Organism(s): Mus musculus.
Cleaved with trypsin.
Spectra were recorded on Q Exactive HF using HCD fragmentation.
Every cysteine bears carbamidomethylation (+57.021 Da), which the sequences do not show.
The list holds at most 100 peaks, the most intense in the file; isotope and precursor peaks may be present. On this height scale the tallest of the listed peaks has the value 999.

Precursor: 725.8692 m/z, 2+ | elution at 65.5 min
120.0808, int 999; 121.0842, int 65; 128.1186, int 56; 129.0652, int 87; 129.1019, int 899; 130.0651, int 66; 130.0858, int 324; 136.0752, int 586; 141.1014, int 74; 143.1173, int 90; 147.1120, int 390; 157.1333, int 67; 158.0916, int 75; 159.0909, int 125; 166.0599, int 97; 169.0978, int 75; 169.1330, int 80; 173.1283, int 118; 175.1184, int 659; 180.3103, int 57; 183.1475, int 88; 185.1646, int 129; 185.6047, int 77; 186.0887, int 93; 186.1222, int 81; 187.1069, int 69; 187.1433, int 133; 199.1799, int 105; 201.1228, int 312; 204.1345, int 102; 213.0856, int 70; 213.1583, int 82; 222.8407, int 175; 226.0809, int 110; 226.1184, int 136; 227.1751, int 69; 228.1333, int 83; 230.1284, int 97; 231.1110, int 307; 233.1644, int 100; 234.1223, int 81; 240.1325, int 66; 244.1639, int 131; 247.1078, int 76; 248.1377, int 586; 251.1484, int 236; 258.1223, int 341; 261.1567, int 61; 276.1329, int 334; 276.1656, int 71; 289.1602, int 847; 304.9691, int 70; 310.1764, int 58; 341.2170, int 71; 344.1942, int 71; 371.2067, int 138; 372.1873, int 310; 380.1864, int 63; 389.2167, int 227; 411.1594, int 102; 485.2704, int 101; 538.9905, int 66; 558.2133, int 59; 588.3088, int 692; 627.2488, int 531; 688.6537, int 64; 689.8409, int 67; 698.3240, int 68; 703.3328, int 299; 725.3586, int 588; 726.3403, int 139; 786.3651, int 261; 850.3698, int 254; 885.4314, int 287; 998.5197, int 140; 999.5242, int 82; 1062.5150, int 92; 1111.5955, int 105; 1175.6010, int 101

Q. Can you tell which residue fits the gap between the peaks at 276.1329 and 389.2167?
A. For a gap of 113.0838, the match is leucine or isoleucine (L/I), with residue mass 113.0841.

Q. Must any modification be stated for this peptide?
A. Yes. To report: oxidation on M6 and deamidation on N7.

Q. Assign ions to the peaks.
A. 120.0808 Imm-F, 121.0842 Imm-F M+1, 158.0916 y(1)-NH3+, 175.1184 y(1)+, 185.1646 LV-CO internal, 199.1799 IL-CO internal, 213.1583 LV internal, 227.1751 IL internal, 233.1644 FI-CO internal, 247.1078 VM(ox) internal, 248.1377 a(2)+, 258.1223 b(2)-H2O+, 261.1567 FI internal, 276.1329 b(2)+, 289.1602 y(2)+, 371.2067 b(3)-H2O+, 372.1873 b(3)-NH3+, 389.2167 b(3)+, 485.2704 b(4)-NH3+, 588.3088 y(5)+, 703.3328 y(6)+, 786.3651 y(7)-CH4SO+, 850.3698 y(7)+, 998.5197 y(9)-CH4SO+, 999.5242 y(9)-CH4SO+ M+1, 1062.5150 y(9)+, 1175.6010 y(10)+

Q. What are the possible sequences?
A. QFILVM(ox)N(deam)ALDNR (confidence 99%)

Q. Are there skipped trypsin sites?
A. None.

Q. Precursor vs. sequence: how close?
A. The error is -3.3 ppm relative to the theoretical m/z of 725.8716.